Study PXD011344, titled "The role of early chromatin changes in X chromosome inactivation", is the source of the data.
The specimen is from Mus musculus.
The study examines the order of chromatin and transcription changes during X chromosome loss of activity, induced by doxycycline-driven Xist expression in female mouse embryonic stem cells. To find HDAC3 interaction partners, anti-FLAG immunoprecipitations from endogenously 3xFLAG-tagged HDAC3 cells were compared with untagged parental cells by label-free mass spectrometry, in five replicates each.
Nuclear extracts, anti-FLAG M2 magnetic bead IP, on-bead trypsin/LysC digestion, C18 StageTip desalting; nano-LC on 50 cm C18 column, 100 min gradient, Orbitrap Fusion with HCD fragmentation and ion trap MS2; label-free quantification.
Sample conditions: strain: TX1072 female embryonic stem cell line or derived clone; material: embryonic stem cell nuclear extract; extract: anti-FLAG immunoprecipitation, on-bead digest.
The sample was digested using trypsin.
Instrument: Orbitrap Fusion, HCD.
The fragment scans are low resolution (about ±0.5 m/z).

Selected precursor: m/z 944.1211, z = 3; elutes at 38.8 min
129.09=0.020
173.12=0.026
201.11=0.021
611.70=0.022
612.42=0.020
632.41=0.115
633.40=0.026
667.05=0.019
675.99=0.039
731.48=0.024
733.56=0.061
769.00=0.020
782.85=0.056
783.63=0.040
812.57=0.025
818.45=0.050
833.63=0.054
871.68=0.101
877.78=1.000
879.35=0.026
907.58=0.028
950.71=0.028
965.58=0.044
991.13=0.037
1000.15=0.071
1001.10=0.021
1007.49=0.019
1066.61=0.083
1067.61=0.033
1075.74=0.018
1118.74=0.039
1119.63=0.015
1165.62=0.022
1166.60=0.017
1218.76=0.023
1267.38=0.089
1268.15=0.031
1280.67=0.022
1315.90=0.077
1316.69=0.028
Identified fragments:
* 877.78 = y25³⁺
* 632.41 = y6
* 871.68 = y25-H2O³⁺
* 1267.38 = y24²⁺
* 1066.61 = y10
* 1315.90 = y25²⁺
* 833.63 = b16²⁺
* 818.45 = y8
* 965.58 = y9
* 1118.74 = y21²⁺
* 1067.61 = y10 M+1
* 173.12 = a2
* 633.40 = y6 M+1
* 812.57 = y15²⁺
* 731.48 = y7
* 1218.76 = y23²⁺
* 1280.67 = y12
* 1165.62 = y11
* 201.11 = b2
* 1166.60 = y11 M+1
Assignment: AEPPSLSGESHDSKQDVTFSVPSSSVR [99%]
Modifications: none
Molecular formula: C119H188N34O46
Monoisotopic mass: 2829.3417 Da
Precursor mass error: -0.1 ppm
Backbone bonds with an ion: 12 of 26
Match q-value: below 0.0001
Neutral mass: 2829.341 Da
Stretches of unproven order: A1-E2, S5-L6, S7-D12, S13-Q15, P22-R27